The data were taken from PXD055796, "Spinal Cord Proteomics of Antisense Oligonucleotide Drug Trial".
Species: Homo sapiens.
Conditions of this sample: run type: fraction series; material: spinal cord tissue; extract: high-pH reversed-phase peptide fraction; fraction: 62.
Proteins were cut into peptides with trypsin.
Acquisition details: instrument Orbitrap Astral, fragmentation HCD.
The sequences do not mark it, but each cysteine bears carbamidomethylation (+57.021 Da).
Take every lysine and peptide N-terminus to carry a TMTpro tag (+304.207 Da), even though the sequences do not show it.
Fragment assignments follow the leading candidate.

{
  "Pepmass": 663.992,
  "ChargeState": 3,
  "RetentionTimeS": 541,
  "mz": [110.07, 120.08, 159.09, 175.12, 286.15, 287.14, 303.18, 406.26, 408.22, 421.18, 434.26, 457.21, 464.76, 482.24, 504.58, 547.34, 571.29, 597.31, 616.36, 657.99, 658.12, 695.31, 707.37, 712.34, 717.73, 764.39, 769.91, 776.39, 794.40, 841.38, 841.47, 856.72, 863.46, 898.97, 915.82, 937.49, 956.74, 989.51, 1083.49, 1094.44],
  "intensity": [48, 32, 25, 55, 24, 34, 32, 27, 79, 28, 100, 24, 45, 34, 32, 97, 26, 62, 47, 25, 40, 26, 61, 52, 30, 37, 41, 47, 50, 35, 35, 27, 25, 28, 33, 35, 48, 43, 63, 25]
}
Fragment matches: 175.12 [y1], 303.18 [y2], 597.31 [y4], 712.34 [y5], 841.38 [y6], 1083.49 [y8], 434.26 [b1], 547.34 [b2], 707.37 [b3], 794.40 [b4], 286.15 [y2-NH3], 695.31 [y5-NH3], 776.39 [b4-H2O], 406.26 [a1], 657.99 [p-H2O³⁺], 120.08 [immonium F]
Proposed sequence: ELCSLNQEDFFQR (confidence 0.99)
Backbone bonds with an ion: 10 of 12
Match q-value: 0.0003
From protein: GA-binding protein alpha chain (GABPA, Q06546)
Species: Homo sapiens
Neutral mass: 1988.954 Da